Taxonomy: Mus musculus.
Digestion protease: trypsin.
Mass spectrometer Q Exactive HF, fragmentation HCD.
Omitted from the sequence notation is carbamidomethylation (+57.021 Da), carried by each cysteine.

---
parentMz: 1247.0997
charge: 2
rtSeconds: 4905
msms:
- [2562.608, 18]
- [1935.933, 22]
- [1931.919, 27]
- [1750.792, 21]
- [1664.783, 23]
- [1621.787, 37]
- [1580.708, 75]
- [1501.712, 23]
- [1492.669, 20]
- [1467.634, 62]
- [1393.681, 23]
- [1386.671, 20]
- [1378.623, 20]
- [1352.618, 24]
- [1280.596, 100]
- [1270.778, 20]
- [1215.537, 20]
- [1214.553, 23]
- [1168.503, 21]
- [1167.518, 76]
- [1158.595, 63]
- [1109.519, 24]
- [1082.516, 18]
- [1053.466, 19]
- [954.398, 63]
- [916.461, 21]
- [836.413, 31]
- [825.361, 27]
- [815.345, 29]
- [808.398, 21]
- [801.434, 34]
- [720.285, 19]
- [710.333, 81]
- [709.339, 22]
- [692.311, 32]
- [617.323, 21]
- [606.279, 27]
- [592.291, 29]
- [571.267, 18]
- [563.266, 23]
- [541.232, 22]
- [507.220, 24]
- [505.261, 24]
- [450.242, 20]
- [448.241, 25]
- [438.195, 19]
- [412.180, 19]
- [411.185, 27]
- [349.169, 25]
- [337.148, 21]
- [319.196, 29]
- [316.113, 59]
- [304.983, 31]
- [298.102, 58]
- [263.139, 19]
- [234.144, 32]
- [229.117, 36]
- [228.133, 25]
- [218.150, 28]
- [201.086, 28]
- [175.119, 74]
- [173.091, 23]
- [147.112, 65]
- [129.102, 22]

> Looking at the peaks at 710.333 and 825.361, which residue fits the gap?
Delta = 115.028; match: aspartate (D) (residue mass 115.027).

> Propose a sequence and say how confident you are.
SSLGAENNVDLILNVEDFDVDSK
Certainty: high, 99%

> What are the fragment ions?
y1-H2O+ at 129.102 | y1+ at 147.112 | y2+ at 234.144 | y3+ at 349.169 | y4+ at 448.241 | y5+ at 563.266 | y6+ at 710.333 | y7+ at 825.361 | y8+ at 954.398 | y9+ at 1053.466 | b11-H2O+ at 1082.516 | y10+ at 1167.518 | y11+ at 1280.596 | y12+ at 1393.681 | y14+ at 1621.787 | y17-NH3+ at 1931.919
Further peaks fit a co-eluting peptide: AEGSDVANAVLDGADCIMLSGETAK (2+, m/z 1247.57): b2+ at 201.086 | y2+ at 218.150 | y3+ at 319.196 | y5+ at 505.261 | y6+ at 592.291 | b9+ at 815.345 | y8+ at 836.413 | y13+ at 1352.618 | y14+ at 1467.634